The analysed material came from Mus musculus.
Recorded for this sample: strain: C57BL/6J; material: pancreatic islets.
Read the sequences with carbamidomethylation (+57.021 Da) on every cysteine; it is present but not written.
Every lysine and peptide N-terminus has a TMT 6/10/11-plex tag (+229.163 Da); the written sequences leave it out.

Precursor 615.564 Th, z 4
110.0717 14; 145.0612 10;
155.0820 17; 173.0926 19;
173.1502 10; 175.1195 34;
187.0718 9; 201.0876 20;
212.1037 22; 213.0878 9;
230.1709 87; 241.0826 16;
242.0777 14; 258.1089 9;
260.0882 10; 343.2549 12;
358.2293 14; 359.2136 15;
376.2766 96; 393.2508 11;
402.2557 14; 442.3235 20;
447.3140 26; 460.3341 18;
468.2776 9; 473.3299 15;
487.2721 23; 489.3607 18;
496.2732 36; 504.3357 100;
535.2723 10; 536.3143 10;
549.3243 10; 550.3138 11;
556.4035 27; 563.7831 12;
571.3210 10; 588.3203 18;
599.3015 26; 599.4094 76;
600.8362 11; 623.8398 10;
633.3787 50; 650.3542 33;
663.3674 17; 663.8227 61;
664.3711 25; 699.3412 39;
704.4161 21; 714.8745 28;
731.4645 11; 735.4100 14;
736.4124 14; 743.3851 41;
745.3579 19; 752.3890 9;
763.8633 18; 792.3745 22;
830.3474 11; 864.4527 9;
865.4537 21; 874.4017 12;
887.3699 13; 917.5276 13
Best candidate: KES[Phospho]GEGAEAEGATAEGAK
Probability: 99%
Bonds covered: 12 of 17 | Protein: Myristoylated alanine-rich C-kinase substrate (Marcks, P26645) | Position in protein: 169-186 | Precursor neutral mass: 2458.227 Da | Stretches of unproven order: K1-E5, A12-T13
Peaks accounted for: 376.2766 y_1; 447.3140 y_2; 504.3357 y_3; 633.3787 y_4; 704.4161 y_5; 535.2723 b_5^2+; 563.7831 b_6^2+; 599.3015 b_7^2+; 663.8227 b_8^2+; 699.3412 b_9^2+; 763.8633 b_10^2+; 792.3745 b_11^2+; 865.4537 b_3-H2O; 393.2508 b_3-H3PO4^2+; 550.3138 b_7-H3PO4^2+; 650.3542 b_9-H3PO4^2+; 714.8745 b_10-H3PO4^2+; 743.3851 b_11-H3PO4^2+; 155.0820 internal AT-H2O; 173.0926 internal AT; 187.0718 internal GE; 201.0876 internal AE; 258.1089 internal EGA; 230.1709 cleaved tag